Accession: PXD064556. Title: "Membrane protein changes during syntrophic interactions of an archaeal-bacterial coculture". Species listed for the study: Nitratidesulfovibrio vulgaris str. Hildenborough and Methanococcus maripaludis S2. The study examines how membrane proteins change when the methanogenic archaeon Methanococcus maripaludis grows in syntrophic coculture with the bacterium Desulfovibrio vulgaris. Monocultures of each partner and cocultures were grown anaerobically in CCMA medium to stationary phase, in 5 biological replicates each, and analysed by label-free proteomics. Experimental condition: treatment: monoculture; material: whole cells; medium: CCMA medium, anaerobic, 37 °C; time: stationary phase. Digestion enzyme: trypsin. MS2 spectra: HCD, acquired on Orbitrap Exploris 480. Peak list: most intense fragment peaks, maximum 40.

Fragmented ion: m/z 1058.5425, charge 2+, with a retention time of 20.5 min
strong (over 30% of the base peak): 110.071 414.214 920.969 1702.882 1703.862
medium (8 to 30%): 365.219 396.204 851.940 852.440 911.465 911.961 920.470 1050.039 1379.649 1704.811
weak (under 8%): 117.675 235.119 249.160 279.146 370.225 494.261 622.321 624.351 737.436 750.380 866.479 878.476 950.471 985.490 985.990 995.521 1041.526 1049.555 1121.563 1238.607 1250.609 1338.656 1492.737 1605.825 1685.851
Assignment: YIHPLLEENEKQQEFAK
Probability correct: 99%
Chemical formula: C96H146N24O30
Error: +3.2 ppm
Share of listed intensity explained: 85%
Bonds covered: 13 of 16
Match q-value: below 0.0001
Taxon: Methanococcus maripaludis
Precursor neutral mass: 2115.070 Da
What each peak is: {"y3+": 365.219, "y4+": 494.261, "y5+": 622.321, "y6+": 750.380, "y7+": 878.476, "y9+": 1121.563, "y10+": 1250.609, "y11+": 1379.649, "y12+": 1492.737, "y13+": 1605.825, "y14+": 1702.882, "y14++": 851.940, "y15++": 920.470, "b3+": 414.214, "b5+": 624.351, "b6+": 737.436, "b7+": 866.479, "b8+": 995.521, "b10+": 1238.607, "b16++": 985.490, "y14-NH3+": 1685.851, "y15-H2O++": 911.465, "y15-NH3++": 911.961, "b3-H2O+": 396.204, "a2+": 249.160, "prec-NH3++": 1050.039, "int(HP)": 235.119, "immonium H": 110.071, "y14++ isotope": 852.440, "y15++ isotope": 920.969, "b16++ isotope": 985.990}